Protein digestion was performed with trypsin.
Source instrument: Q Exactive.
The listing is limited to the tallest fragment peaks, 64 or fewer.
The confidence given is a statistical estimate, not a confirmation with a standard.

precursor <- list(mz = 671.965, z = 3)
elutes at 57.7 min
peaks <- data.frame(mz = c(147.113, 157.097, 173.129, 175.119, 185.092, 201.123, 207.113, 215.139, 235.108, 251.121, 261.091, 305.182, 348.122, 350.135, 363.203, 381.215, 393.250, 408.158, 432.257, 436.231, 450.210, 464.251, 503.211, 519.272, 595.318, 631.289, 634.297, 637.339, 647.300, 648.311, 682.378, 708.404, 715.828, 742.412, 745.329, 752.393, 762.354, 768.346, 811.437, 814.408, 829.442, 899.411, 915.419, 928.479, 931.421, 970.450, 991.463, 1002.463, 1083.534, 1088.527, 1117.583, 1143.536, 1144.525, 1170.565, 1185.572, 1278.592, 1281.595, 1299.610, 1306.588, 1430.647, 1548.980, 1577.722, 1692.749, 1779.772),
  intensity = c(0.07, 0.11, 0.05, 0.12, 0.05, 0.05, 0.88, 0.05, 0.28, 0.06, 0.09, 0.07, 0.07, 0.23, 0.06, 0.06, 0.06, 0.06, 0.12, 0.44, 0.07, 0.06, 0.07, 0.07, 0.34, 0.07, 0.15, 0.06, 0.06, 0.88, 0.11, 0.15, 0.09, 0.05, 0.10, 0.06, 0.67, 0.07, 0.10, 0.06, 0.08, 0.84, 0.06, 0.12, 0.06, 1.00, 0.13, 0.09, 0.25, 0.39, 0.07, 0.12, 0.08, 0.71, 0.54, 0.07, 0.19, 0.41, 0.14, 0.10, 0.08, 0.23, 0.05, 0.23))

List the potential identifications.
AYSDFMESIAHNPDNFR
Chance of being right: 0.99

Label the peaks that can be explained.
173.129: internal SI-CO; 175.119: y1; 201.123: internal SI; 207.113: a2; 235.108: b2; 261.091: internal ME; 348.122: internal MES; 350.135: internal SDF; 408.158: internal FME; 436.231: y3; 450.210: y7²⁺; 631.289: y5-NH3; 648.311: y5; 715.828: y12²⁺; 745.329: y6-NH3; 762.354: y6; 899.411: y7; 970.450: y8; 1083.534: y9; 1170.565: y10; 1281.595: y11-H2O; 1299.610: y11; 1430.647: y12; 1577.722: y13; 1692.749: y14; 1779.772: y15
Probable co-eluting peptide: TGDIGRLDEEGYLYLSGR, 3+, precursor 672.01. Ions: 432.257: y4; 595.318: y5; 708.404: y6; 1143.536: b11; 1306.588: b12